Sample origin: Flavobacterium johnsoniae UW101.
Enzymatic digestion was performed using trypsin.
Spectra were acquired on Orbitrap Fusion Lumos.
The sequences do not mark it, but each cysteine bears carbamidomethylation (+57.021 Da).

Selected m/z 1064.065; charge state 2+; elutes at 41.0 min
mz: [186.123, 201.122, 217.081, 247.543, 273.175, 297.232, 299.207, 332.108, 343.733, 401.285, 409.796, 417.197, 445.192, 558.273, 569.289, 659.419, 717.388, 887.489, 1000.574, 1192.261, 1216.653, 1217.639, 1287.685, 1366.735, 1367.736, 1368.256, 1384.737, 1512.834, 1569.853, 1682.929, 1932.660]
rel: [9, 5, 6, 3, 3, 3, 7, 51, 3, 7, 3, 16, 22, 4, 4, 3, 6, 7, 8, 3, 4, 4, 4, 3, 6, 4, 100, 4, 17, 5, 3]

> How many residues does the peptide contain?
Residue count: 20.

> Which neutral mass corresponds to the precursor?
By the relation M = (m/z − 1.00728) × 2, M is 2126.115 Da.

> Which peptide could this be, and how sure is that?
SEDIIGKPASELAVSNDLIR [0.99]

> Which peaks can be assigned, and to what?
m/z 401.285: y3
m/z 717.388: y6
m/z 887.489: y8
m/z 1000.574: y9
m/z 1216.653: y11
m/z 1287.685: y12
m/z 1384.737: y13
m/z 1512.834: y14
m/z 1569.853: y15
m/z 1682.929: y16
m/z 217.081: b2
m/z 332.108: b3
m/z 445.192: b4
m/z 558.273: b5
m/z 1366.735: y13-H2O
m/z 417.197: a4
m/z 186.123: internal-GK
m/z 299.207: internal-IGK
m/z 569.289: internal-PASELA
m/z 1367.736: y13-H2O iso1

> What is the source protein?
histidine kinase (Fjoh_1970, A5FIH1), residues 251 to 270.